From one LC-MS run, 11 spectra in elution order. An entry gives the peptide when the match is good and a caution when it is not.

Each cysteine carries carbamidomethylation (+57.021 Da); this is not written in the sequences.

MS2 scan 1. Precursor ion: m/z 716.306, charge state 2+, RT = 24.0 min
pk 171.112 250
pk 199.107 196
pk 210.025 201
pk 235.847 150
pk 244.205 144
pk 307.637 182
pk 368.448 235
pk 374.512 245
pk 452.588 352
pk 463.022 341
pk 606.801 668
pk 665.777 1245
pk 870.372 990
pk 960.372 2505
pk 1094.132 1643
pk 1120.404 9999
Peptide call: TPICTTCCAGYK (high)
Monoisotopic mass: 1430.5992 Da
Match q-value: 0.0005
Residues the ladder does not order: T5-K12
Fragment ions:
1120.404 y9
960.372 y8
665.777 y11 2+
171.112 a2
199.107 b2

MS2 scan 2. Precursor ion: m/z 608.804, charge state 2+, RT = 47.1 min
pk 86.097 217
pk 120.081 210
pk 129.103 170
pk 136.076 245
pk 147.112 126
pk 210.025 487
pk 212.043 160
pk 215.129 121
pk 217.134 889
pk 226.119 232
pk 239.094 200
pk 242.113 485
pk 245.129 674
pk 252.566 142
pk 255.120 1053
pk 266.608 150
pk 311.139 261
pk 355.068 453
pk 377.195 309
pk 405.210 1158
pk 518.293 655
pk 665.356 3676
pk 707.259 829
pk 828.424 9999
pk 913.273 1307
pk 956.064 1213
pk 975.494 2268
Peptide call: SGPFYFISGNK (very high)
Monoisotopic mass: 1215.5924 Da
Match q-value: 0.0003
Residues the ladder does not order: S1-P3, S8-N10
Fragment ions:
828.424 y7
665.356 y6
975.494 y8
405.210 y4
217.134 int(PF-CO)
245.129 int(PF)
518.293 y5
242.113 b3
311.139 int(FY)
136.076 immonium Y
86.097 immonium L/I
120.081 immonium F
129.103 y1-H2O
147.112 y1

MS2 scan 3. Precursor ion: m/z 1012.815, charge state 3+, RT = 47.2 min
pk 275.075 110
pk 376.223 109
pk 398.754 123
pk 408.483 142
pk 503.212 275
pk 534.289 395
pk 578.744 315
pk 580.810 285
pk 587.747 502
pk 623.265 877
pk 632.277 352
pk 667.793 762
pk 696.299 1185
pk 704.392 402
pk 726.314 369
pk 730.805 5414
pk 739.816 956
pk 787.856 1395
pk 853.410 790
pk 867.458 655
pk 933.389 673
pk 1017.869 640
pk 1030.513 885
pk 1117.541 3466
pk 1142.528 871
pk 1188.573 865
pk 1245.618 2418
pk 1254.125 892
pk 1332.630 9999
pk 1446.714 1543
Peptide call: DDNGHGTHVASTAAGSLISGASYYGLASGTAK (high)
Monoisotopic mass: 3035.4221 Da
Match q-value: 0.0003
Residues the ladder does not order: D1-V9, A10-A13, G25-L26, A27-S28, G29-K32
Fragment ions:
1332.630 y14
730.805 b16-H2O 2+
1117.541 y11
1245.618 y13
787.856 b17-NH3 2+
696.299 b15 2+
739.816 b16 2+
1030.513 y10
623.265 b13-H2O 2+
1188.573 y12
667.793 b14 2+
933.389 b9
867.458 y9
587.747 b12-H2O 2+
704.392 y8
534.289 y6
632.277 b13 2+
376.223 y4

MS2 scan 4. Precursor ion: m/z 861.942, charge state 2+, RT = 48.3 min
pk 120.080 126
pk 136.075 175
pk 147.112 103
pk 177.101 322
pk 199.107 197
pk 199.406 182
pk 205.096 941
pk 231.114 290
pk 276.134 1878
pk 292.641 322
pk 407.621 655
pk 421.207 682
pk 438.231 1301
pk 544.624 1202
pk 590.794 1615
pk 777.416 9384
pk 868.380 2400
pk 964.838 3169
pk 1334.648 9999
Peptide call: GFAIGNGLTDPEIQYK (high)
Monoisotopic mass: 1721.8625 Da
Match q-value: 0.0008
Residues the ladder does not order: G1-F2, G5-D10, P11-I13, Q14-Y15
Fragment ions:
1334.648 y12
777.416 y6
276.134 b3
438.231 y3
205.096 b2
421.207 y3-NH3
177.101 a2
136.075 immonium Y
120.080 immonium F
147.112 y1

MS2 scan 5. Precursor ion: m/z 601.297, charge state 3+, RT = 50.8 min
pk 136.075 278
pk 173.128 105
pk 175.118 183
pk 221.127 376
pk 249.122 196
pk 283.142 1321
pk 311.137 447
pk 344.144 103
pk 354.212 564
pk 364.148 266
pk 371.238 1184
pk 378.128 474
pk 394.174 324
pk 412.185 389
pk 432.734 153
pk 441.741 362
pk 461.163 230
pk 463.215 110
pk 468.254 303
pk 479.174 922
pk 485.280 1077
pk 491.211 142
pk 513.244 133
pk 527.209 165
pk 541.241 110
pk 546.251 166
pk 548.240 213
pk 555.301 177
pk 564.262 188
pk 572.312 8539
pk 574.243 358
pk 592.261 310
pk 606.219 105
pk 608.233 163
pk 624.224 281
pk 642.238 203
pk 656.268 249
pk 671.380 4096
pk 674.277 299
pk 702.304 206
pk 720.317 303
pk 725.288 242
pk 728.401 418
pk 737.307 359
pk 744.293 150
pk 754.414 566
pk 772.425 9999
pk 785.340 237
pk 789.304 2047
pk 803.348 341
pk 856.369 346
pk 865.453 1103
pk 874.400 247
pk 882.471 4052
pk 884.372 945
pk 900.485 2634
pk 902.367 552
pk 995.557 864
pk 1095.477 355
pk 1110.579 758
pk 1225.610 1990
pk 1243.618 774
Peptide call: FYTFDDLQTVSNPVR (very high)
Monoisotopic mass: 1800.8683 Da
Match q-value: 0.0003
Residues the ladder does not order: F1-Y2, P13-V14
Fragment ions:
772.425 y7
572.312 y5
671.380 y6
882.471 y8-H2O
900.485 y8
789.304 b6
1225.610 y11-H2O
283.142 a2
371.238 y3
485.280 y4
884.372 b7-H2O
479.174 int(TFDD)
995.557 y9-H2O
1243.618 y11
1110.579 y10-H2O
754.414 y7-H2O
354.212 y3-NH3
378.128 int(FDD)
311.137 b2
412.185 b3
221.127 int(TF-CO)
441.741 y8-H2O 2+
394.174 b3-H2O
468.254 y4-NH3
674.277 b5
136.075 immonium Y
364.148 int(TFD)
656.268 b5-H2O
249.122 int(TF)
175.118 y1
527.209 int(YTFD)
491.211 int(FDDL)
541.241 b4-H2O
344.144 int(DDL)

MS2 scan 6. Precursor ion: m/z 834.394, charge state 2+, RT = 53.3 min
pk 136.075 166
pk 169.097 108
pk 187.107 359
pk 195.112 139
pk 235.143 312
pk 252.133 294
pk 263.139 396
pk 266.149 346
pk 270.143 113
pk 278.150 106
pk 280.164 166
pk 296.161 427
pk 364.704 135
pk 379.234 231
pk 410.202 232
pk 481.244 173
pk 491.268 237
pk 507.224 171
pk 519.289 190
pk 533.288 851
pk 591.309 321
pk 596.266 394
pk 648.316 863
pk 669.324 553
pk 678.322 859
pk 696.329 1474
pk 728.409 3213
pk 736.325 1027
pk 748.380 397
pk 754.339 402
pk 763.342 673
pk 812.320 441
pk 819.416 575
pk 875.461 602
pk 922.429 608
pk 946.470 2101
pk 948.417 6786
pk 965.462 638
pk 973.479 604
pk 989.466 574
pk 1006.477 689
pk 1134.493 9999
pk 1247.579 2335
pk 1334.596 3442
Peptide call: VYASLWNADDWATR (very high)
Monoisotopic mass: 1666.7740 Da
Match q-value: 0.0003
Residues the ladder does not order: V1-Y2, N7-A8, W11-R14
Fragment ions:
1134.493 y9
948.417 y8
1334.596 y11
1247.579 y10
648.316 y5
533.288 y4
763.342 y6
263.139 b2
235.143 a2
136.075 immonium Y

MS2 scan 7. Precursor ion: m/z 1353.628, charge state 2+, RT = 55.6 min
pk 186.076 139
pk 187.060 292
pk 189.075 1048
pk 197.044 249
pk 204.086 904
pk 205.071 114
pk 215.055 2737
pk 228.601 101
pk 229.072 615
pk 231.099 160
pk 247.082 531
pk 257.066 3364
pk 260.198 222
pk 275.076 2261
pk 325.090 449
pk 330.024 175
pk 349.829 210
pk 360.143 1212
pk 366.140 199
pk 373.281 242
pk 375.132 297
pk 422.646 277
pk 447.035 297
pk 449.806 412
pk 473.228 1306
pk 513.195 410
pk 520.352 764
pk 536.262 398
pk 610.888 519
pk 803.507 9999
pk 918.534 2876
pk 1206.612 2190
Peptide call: TEELVTADNGGNGGWGDDDPSVFIIK (high)
Monoisotopic mass: 2705.2457 Da
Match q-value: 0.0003
Residues the ladder does not order: T1-E2, V5-D18, P20-V22, I25-K26
Fragment ions:
803.507 y7
918.534 y8
473.228 b4
360.143 b3
520.352 y4
373.281 y3
260.198 y2
231.099 b2

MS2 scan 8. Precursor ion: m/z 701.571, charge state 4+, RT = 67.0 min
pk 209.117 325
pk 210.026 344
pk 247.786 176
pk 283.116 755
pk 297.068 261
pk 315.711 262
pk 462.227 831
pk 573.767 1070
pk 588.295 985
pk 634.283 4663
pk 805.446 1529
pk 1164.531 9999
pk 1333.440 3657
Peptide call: GFYTYDAFIAAANSFPGFGTAGDDTAR (low)
Fragment ions:
1164.531 y12
634.283 y6
573.767 y12-H2O 2+
462.227 y4

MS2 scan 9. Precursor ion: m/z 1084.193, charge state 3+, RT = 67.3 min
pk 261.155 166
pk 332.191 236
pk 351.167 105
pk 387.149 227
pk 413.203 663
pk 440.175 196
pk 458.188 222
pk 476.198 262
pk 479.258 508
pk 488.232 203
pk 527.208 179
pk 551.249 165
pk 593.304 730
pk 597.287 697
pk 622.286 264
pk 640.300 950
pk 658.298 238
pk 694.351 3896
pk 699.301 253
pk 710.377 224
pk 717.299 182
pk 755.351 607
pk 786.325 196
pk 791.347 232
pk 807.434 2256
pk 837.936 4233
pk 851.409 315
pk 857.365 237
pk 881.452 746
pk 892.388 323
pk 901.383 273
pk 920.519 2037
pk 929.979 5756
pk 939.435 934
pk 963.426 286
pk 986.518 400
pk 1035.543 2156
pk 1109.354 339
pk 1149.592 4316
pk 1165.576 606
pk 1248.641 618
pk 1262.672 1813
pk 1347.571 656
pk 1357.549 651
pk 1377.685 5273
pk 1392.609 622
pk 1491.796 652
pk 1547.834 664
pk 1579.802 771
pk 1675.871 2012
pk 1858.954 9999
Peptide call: DSTTASLDTANSDIPSPSLDLNDLITNFANK (very high)
Monoisotopic mass: 3249.5525 Da
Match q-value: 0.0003
Residues the ladder does not order: D1-A5, S6-D8, N11-D13, P17-D20, N30-K31
Fragment ions:
1858.954 y17
929.979 y17 2+
1149.592 y10
837.936 y15 2+
694.351 y6
807.434 y7
1035.543 y9
920.519 y8
1262.672 y11
881.452 y16 2+
593.304 y5
597.287 int(PSPSLD)
413.203 int(SDIP)
1392.609 b14
479.258 y4
986.518 y18 2+
892.388 b9
963.426 b10
476.198 b5
658.298 b7-H2O
332.191 y3
791.347 b8
387.149 b4-H2O
458.188 b5-H2O
261.155 y2

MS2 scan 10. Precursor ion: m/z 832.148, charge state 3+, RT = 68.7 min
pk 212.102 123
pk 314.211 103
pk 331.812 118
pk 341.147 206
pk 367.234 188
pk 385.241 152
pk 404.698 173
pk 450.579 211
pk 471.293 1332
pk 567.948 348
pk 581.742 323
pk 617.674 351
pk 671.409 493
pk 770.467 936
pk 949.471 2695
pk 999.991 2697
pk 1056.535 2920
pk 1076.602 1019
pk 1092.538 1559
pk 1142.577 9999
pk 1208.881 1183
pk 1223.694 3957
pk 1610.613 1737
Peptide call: LILANNFLTGTIPNELVSLPNLK (low)
Fragment ions:
1223.694 y11
471.293 y4
770.467 y7
671.409 y6
341.147 int(PNE)

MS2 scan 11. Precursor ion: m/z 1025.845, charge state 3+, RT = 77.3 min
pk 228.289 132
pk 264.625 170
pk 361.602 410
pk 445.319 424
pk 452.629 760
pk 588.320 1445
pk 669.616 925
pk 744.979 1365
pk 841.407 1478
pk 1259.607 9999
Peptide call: TDQLNTVTQSNGPLTFVGEWVAEWQVR (low)
Fragment ions:
1259.607 b12
588.320 y4

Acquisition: Cleaved with trypsin. Source instrument: Q Exactive.